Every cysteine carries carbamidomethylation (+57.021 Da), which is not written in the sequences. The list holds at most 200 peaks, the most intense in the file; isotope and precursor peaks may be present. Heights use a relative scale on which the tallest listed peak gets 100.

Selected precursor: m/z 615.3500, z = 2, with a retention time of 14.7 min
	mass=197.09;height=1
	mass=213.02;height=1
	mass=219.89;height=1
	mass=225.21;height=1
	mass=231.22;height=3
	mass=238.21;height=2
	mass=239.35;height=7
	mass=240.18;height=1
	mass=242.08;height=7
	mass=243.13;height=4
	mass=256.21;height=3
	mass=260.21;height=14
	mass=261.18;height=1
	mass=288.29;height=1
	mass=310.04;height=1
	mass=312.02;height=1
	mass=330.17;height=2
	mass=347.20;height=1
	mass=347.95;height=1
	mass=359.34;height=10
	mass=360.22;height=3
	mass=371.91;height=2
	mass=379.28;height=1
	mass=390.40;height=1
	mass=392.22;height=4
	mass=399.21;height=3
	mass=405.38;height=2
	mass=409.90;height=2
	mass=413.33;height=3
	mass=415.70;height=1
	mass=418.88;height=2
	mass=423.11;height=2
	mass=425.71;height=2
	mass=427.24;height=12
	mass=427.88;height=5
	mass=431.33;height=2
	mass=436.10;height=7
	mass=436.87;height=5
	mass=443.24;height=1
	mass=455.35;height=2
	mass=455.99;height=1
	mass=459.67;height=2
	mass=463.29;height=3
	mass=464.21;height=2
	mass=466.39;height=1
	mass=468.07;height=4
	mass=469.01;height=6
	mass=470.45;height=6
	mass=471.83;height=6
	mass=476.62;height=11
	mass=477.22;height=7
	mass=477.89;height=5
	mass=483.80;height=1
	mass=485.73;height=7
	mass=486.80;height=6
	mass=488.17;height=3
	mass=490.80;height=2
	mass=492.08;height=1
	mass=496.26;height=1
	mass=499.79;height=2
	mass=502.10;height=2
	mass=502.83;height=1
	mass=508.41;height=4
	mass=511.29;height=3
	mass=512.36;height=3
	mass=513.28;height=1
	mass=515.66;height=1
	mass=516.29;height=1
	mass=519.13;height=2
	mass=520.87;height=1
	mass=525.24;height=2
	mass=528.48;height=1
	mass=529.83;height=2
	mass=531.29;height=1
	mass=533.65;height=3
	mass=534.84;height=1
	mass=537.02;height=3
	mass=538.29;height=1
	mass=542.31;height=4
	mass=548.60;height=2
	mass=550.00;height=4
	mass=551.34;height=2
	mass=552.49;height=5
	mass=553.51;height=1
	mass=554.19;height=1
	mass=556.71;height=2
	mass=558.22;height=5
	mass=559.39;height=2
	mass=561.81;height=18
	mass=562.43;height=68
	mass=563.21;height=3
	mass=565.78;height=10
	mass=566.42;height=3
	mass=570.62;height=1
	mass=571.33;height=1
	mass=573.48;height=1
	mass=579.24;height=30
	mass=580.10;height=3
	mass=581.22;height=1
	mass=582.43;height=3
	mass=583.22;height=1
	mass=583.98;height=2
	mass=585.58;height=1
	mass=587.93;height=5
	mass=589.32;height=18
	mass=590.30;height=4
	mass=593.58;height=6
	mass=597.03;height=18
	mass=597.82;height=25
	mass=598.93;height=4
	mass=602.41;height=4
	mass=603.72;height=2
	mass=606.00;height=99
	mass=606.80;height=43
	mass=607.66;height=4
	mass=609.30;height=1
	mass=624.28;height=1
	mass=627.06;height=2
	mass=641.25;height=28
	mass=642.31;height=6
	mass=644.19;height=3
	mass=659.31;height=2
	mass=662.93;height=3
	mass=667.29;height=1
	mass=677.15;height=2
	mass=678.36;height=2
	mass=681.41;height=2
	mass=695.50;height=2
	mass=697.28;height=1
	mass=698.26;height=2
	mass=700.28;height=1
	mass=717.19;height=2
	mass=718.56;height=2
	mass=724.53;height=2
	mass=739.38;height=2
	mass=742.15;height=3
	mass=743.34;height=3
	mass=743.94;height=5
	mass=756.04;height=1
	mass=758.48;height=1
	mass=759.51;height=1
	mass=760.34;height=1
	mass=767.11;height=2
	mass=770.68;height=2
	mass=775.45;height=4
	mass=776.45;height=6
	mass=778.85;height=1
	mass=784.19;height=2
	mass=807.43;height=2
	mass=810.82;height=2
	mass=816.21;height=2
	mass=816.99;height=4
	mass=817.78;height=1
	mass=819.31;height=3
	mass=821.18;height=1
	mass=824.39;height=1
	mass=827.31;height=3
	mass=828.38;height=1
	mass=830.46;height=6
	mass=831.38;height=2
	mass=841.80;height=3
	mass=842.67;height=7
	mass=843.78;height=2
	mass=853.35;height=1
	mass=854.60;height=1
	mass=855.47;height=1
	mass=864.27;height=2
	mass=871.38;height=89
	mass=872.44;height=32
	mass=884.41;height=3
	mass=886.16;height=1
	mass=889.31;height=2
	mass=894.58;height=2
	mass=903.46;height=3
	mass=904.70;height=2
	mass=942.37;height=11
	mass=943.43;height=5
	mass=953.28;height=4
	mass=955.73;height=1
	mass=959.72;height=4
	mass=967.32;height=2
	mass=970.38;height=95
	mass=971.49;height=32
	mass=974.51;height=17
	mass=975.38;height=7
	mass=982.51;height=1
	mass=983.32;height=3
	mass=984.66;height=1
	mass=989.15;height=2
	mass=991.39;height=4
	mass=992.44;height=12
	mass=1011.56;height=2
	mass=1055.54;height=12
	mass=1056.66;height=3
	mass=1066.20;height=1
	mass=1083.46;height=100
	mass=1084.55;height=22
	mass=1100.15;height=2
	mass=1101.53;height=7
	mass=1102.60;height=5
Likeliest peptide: VRAQGETEVLK - 0.99
Modifications: none
Elemental formula: C52H92N16O18
Precursor error: +6.4 ppm
Intensity explained: 48%
Cleavages seen: 8 of 10
Protein match: Ribosome biogenesis protein NSA2 homolog (NSA2, O95478)
Measured neutral mass: 1228.685 Da
Order not fixed by the main ion series: G5-E6, T7-E8
Identified fragments:
260.21  y2
359.34  y3
589.32  y5
775.45  y7
903.46  y8
974.51  y9
565.78  y10²⁺
256.21  b2
641.25  b6
871.38  b8
970.38  b9
1083.46  b10
427.24  a4
1055.54  a10
606.00  parent-H2O²⁺
360.22  y3 M+1
590.30  y5 M+1
642.31  b6 M+1
872.44  b8 M+1
971.49  b9 M+1
975.38  y9 M+1
1084.55  b10 M+1

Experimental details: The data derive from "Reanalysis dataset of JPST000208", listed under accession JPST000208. Sample organism: Homo sapiens. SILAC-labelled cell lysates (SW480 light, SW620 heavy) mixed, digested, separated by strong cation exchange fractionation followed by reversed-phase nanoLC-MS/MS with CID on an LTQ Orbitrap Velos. Conditions of this sample: material: cultured cells; health: colorectal cancer; mixed cell lines: SW480 (non-metastatic) and SW620 (metastatic). The peptides come from proteins digested with trypsin. Instrument = LTQ Orbitrap Velos. The fragment scans are low resolution (about ±0.5 m/z).